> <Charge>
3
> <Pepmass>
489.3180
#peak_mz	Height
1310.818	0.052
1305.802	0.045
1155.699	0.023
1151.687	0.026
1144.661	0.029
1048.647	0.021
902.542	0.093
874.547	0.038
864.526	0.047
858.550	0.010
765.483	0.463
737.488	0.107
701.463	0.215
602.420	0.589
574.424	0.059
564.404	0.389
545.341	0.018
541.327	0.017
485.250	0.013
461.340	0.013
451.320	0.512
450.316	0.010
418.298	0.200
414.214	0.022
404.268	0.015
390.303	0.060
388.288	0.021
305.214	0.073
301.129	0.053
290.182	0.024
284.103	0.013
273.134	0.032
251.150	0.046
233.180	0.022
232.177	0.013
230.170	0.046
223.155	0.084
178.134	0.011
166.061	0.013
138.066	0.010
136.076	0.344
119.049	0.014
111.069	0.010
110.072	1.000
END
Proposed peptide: [+304.2071]-IALYHIK[+304.2071] (confidence 0.99)
Mods: a TMTpro tag on the N-terminus and a TMTpro tag on K7
Formula: C58[13C]14H118N12[15N]4O15
Theoretical neutral mass: 1464.9314 Da
Backbone bonds with an ion: 5 of 6
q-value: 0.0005
Protein match: Cytochrome c oxidase subunit 4 (LOC103060447, A0A9F2KVP4)
Protein positions: 80-86
Organism: Python bivittatus
Residues the ladder does not order: A2-L3
Interpreted peaks: immonium H 110.072; immonium Y 136.076; int. HI-CO 223.155; int. HI 251.150; int. YH-CO 273.134; int. YH 301.129; whole tag 305.214; a1 390.303; int. LYH 414.214; b1 418.298; y1 451.320; a2 461.340; int. ALYH 485.250; y2 564.404; a3 574.424; b3 602.420; y3 701.463; a4 737.488; b4 765.483; y4 864.526; a5 874.547; b5 902.542; y6 1048.647

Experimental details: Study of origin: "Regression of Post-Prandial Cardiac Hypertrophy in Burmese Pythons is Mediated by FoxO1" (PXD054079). The specimen is from Python bivittatus. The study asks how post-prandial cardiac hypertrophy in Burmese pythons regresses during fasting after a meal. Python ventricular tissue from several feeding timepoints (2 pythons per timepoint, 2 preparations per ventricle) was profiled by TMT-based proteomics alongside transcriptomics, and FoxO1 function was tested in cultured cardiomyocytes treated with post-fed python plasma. Recorded for this sample: material: heart ventricle tissue; mixed: pooled feeding timepoints (TMT multiplex). enzyme=trypsin. Run on Q Exactive HF-X. Where isotope peaks gave a fragment's charge, it was converted to its singly charged m/z.